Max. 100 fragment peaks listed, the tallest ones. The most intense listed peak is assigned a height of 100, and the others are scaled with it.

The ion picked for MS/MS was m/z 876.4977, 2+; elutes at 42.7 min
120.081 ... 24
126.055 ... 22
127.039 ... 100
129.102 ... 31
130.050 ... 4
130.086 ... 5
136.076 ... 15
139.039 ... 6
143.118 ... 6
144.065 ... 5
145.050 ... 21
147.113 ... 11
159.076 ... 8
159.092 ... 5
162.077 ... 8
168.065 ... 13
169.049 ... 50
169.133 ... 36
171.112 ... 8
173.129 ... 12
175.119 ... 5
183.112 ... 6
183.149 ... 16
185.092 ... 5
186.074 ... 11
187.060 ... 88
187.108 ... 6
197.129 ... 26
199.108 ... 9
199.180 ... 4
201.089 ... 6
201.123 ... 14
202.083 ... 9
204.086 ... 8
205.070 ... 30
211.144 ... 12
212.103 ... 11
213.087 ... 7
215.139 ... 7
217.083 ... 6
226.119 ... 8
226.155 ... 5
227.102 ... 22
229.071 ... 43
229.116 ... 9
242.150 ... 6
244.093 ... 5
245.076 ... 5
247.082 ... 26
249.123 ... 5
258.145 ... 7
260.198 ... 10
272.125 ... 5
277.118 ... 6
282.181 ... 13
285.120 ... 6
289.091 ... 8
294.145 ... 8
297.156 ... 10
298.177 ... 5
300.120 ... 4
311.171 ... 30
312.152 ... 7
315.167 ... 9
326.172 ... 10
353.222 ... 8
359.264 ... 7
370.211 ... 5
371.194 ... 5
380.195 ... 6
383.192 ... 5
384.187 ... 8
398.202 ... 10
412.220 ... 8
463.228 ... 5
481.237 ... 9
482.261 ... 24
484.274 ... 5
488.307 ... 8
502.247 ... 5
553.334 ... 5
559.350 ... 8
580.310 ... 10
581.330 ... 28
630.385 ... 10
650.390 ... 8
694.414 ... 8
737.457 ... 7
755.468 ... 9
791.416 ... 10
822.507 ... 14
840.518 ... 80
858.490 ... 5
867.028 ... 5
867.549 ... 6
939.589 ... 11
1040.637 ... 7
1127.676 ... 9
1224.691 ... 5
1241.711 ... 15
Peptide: ISNPVNSTVPIAAEVLK
Reliability: near certain, 99%
PTMs: none
Formula: C78H134N20O25
Monoisotopic mass: 1750.9829 Da
Error: -1.2 ppm
Bond coverage: 14 of 16
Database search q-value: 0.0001
Termini: one end was not made by the enzyme
Stretches of unproven order: I1-S2, P10-I11
Peaks accounted for: 129.102 = y1-H2O, 130.086 = y1-NH3, 147.113 = y1, 173.129 = a2, 183.112 = b2-H2O, 201.123 = b2, 260.198 = y2, 297.156 = b3-H2O, 315.167 = b3, 359.264 = y3, 412.220 = b4, 488.307 = y4, 559.350 = y5, 630.385 = y6, 822.507 = y8-H2O, 840.518 = y8, 939.589 = y9, 1040.637 = y10, 1127.676 = y11, 1224.691 = y12-NH3, 1241.711 = y12

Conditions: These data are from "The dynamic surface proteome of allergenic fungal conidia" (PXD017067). Peptides were produced with trypsin as the protease. The data come from Q Exactive.